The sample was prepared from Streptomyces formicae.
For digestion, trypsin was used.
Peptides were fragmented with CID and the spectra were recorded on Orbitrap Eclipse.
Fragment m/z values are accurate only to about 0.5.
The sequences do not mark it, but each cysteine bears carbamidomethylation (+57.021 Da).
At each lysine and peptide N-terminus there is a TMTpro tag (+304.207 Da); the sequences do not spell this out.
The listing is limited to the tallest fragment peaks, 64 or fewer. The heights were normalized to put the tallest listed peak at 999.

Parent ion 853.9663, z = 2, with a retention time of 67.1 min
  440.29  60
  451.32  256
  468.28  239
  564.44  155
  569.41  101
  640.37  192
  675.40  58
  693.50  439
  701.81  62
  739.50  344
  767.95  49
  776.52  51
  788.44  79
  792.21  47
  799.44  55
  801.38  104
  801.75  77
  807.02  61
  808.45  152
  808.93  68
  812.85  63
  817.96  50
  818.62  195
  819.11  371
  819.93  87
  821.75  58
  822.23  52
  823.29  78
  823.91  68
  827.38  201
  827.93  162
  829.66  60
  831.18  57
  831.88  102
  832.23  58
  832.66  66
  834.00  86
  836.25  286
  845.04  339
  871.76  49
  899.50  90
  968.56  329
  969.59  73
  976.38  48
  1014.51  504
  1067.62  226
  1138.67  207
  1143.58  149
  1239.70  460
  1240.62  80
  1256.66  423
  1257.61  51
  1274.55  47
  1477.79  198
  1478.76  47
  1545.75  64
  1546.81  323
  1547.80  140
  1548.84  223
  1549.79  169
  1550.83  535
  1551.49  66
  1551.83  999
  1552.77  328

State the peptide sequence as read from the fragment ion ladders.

The precursor at m/z 853.9663 with charge 2+ has a neutral mass of 1705.918 Da.

y series, read from the C-terminus, starting from water plus a proton (19.018):
y1 451.32: +432.30 = K(+304.21)
y2 564.44: +113.12 = L/I
y3 693.50: +129.06 = E
y4 808.45: +114.95 = D
y5 968.56: +160.11 = C(+57.02)
y6 1067.62: +99.06 = V
y7 1138.67: +71.05 = A
y8 1239.70: +101.03 = T
MH+ minus the last y ion: 467.23 = Y with the terminal +304.21

b-ion series, N-terminus onward, starting at 1.007 (a proton):
b1 468.28: +467.27 = Y with the terminal +304.21
b2 569.41: +101.13 = T
b3 640.37: +70.96 = A
b4 739.50: +99.13 = V
b5 899.50: +160.00 = C(+57.02)
b6 1014.51: +115.01 = D
b7 1143.58: +129.07 = E
b8 1256.66: +113.08 = L/I
From the last b ion to the whole peptide (MH+ - H2O): 432.25 = K(+304.21)

Answer: the peptide is YTAVCDELK, with calculated mass 1705.921 Da. The mass differences alone cannot distinguish L from I.

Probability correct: 99%
Assigned peaks: 440.29 [a1]; 451.32 [y1]; 468.28 [b1]; 564.44 [y2]; 569.41 [b2]; 640.37 [b3]; 675.40 [y3-H2O]; 693.50 [y3]; 739.50 [b4]; 808.45 [y4]; 845.04 [prec-H2O^2]; 899.50 [b5]; 968.56 [y5]; 969.59 [y5+i]; 1014.51 [b6]; 1067.62 [y6]; 1138.67 [y7]; 1143.58 [b7]; 1239.70 [y8]; 1240.62 [y8+i]; 1256.66 [b8]; 1257.61 [b8+i]